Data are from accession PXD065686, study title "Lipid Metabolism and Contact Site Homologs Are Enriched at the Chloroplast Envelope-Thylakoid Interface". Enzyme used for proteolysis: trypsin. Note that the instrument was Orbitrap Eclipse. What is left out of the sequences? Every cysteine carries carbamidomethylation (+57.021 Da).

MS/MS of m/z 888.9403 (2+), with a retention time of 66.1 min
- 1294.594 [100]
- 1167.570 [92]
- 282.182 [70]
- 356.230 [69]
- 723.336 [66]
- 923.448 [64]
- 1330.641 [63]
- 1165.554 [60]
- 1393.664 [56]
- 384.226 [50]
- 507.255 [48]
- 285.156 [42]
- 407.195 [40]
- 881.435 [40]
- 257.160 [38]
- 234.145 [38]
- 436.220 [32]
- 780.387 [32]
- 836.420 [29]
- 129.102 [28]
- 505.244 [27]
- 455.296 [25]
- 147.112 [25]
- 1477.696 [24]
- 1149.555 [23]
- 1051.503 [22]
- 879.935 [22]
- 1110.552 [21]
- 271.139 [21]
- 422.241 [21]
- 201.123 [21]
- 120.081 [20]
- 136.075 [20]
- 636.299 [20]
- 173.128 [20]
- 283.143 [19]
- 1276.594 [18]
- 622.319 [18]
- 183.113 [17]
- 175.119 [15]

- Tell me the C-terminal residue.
  The residue is lysine (K).

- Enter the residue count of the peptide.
  It has 17 residues.

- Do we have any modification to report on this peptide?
  No reportable modification.

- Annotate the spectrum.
    120.08 imm F
  129.10 y1-H2O
  136.08 imm Y
  147.11 y1
  173.13 a2
  183.11 b2-H2O
  201.12 b2
  282.18 b3-H2O
  422.24 y4
  505.24 y10²⁺
  622.32 y6
  780.39 y8
  879.94 parent-H2O²⁺
  881.44 y9
  1110.55 y11
  1149.56 y12-H2O
  1167.57 y12
  1330.64 y13
  1477.70 y14

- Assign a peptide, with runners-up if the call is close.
  VTVFYGTQTGTAEGFAK (confident, 99%)

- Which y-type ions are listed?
  y1, y4, y6, y8, y9, y10, y11, y12, y13 and y14.

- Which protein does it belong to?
  NADPH--cytochrome P450 reductase (KIW84_051601, A0A9D4WPI3, Pisum sativum), residues 83 to 99.